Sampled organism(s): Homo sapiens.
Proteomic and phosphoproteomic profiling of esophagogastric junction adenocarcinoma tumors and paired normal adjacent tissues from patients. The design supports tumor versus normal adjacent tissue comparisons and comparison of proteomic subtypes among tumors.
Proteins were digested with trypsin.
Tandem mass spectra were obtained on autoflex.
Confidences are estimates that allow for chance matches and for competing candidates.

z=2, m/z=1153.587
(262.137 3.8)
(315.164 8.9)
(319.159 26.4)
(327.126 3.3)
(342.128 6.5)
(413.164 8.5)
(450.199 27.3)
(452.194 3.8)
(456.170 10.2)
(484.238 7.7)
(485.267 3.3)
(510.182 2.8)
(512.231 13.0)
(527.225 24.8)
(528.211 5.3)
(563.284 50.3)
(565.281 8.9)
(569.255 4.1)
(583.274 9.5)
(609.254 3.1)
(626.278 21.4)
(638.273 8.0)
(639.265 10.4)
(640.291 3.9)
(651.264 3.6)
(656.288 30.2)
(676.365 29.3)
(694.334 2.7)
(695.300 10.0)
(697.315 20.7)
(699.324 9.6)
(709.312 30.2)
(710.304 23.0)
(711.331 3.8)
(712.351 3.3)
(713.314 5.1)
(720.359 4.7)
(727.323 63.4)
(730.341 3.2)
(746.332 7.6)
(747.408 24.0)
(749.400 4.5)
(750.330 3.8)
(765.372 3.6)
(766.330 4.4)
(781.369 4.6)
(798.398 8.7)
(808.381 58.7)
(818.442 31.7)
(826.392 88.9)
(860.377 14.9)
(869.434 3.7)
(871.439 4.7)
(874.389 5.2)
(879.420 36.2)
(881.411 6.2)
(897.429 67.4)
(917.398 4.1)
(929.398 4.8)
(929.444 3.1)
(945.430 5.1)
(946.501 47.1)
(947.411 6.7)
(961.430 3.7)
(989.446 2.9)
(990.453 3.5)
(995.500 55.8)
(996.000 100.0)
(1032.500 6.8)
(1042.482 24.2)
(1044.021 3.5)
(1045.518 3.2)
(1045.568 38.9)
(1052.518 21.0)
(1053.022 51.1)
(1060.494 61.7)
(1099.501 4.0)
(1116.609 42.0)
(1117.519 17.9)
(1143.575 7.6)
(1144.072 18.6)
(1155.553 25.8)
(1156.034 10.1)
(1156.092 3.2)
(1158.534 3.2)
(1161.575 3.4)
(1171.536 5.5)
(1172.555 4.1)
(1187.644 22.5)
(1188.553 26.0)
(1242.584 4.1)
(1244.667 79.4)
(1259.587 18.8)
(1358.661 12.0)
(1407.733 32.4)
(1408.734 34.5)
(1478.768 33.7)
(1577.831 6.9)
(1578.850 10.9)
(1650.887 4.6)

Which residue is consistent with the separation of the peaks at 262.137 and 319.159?
Measured gap 57.022 versus residue mass 57.021: a match to glycine (G).

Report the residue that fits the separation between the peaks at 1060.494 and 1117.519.
The peaks are 57.025 apart, matching glycine (G) with residue mass 57.021.

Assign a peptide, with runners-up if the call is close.
SINPDEAVAYGAAVQAAVLM[Oxidation]GDK (90%)

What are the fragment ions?
262.137 y2 | 315.164 b3 | 319.159 y3 | 327.126 internal NPD | 342.128 internal PDE | 413.164 internal PDEA | 456.170 internal NPDE | 512.231 internal PDEAV | 583.274 internal PDEAVA | 638.273 b6-18 | 639.265 b6-17 | 656.288 b6 | 699.324 a7 | 709.312 b7-18 | 710.304 b7-17 | 727.323 b7 | 798.398 a8 | 808.381 b8-18 | 826.392 b8 | 869.434 a9 | 879.420 b9-18 | 897.429 b9 | 1032.500 a10 | 1042.482 b10-18 | 1060.494 b10 | 1099.501 b11-18 | 1117.519 b11 | 1171.536 b12-17 | 1188.553 b12 | 1259.587 b13 | 1358.661 b14

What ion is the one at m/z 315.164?
What appears at m/z 315.164 is b3, namely the first 3 residues (SIN), charge 1+.

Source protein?
Heat shock 70 kDa protein 6 (HSPA6, P17066), residues 364 to 386.